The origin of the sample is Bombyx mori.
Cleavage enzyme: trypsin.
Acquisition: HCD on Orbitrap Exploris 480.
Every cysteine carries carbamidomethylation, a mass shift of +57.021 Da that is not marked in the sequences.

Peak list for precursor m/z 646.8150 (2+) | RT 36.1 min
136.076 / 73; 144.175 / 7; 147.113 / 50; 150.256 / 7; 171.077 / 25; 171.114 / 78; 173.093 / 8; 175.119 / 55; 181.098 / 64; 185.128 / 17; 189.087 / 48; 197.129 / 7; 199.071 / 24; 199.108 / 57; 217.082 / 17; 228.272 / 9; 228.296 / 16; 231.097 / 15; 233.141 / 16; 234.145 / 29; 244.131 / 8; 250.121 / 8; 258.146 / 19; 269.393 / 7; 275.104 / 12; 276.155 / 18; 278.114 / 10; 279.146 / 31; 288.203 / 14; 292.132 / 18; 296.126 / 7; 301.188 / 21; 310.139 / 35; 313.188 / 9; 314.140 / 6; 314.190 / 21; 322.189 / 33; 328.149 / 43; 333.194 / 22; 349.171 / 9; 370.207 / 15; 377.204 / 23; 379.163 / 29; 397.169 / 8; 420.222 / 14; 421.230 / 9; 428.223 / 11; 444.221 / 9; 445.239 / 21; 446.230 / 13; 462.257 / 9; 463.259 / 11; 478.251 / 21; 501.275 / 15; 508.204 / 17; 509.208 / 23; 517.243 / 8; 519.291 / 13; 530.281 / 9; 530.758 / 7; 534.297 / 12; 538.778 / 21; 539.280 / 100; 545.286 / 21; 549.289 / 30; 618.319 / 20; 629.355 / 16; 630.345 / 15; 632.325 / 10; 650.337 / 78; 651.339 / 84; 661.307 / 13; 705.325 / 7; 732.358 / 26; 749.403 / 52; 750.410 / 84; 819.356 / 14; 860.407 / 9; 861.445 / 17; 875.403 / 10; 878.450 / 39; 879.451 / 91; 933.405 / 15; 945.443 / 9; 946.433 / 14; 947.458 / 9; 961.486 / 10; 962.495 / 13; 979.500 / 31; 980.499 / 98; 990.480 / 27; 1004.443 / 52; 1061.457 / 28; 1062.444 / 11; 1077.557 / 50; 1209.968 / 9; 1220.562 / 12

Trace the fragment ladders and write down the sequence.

The 2+ precursor ion, m/z 646.8150, has neutral mass 1291.615 Da.

Start at 19.018 (water plus a proton) and follow the y series from the C-terminus:
y1 147.113: +128.095 = K
y2 276.155: +129.042 = E
y3 377.204: +101.049 = T
y4 478.251: +101.047 = T
y5 549.289: +71.038 = A
y6 650.337: +101.048 = T
y7 749.403: +99.066 = V
y8 878.450: +129.047 = E
y9 979.500: +101.050 = T
From: last y ion; to: whole peptide (MH+); difference: 313.12 = a gap, left open

That gives <313.12>TEVTATTEK; these steps do not settle the rest.

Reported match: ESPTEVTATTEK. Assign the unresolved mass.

313.12 Da is ESP, whose residues add up to 313.127.
Peptide mass: 1291.614 Da (calculated).

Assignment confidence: 99%
Peak identities:
147.113: y1+
276.155: y2+
377.204: y3+
478.251: y4+
549.289: y5+
650.337: y6+
749.403: y7+
878.450: y8+
979.500: y9+
538.778: y10++
217.082: b2+
258.146: y2-H2O+
632.325: y6-H2O+
961.486: y9-H2O+
199.071: b2-H2O+
296.126: b3-H2O+
397.169: b4-H2O+
189.087: a2+
310.139: internal PTE-H2O
328.149: internal PTE